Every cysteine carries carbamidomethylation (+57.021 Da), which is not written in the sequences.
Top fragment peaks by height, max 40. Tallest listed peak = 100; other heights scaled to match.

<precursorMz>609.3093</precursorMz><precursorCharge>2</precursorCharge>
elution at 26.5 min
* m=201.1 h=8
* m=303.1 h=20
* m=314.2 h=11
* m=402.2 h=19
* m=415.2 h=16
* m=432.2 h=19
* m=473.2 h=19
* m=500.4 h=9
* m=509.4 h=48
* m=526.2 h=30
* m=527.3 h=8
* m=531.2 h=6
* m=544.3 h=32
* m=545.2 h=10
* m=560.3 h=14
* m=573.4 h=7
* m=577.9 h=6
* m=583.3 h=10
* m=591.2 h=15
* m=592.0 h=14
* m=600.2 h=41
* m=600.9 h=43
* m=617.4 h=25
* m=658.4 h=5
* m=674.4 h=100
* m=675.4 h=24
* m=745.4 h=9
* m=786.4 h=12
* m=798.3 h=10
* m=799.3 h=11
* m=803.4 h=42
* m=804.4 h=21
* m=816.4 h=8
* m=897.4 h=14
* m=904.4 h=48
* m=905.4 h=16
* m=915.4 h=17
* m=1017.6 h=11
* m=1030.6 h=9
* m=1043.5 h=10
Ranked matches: {"AELTEGGSAVQR": "99%"}
Modified residues: none
Chemical formula: C49H84N16O20
Calculated mass: 1216.6048 Da
Backbone bonds with an ion: 10 of 11
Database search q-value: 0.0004
Protein match: DNA-binding transcriptional activator EvgA (evgA, P0ACZ6)
Location: 29-40
Organism: Escherichia coli
Order not shown by the fragments: A1-E2
Matched peaks: b2+ at 201.1 | y2+ at 303.1 | b3+ at 314.2 | y3+ at 402.2 | b4+ at 415.2 | y4+ at 473.2 | y10-H2O++ at 500.4 | y10++ at 509.4 | b5-H2O+ at 526.2 | b5-H2O+ isotope at 527.3 | b5+ at 544.3 | b5+ isotope at 545.2 | y5+ at 560.3 | a6+ at 573.4 | b6-H2O+ at 583.3 | p-H2O++ at 600.2 | y6+ at 617.4 | b7+ at 658.4 | y7+ at 674.4 | y7+ isotope at 675.4 | b8+ at 745.4 | y8-NH3+ at 786.4 | b9-H2O+ at 798.3 | y8+ at 803.4 | y8+ isotope at 804.4 | b9+ at 816.4 | b10-H2O+ at 897.4 | y9+ at 904.4 | y9+ isotope at 905.4 | b10+ at 915.4 | y10+ at 1017.6 | b11+ at 1043.5

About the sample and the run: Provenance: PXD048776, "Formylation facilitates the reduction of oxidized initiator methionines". In terms of species, the sample is from Escherichia coli. Experimental condition: method: C18 nanoLC, Orbitrap Fusion Lumos, positive mode, DDA CID. Proteins were cut into peptides with trypsin. MS/MS fragmentation: CID. Low-resolution MS/MS; allow 0.5 m/z on fragment masses.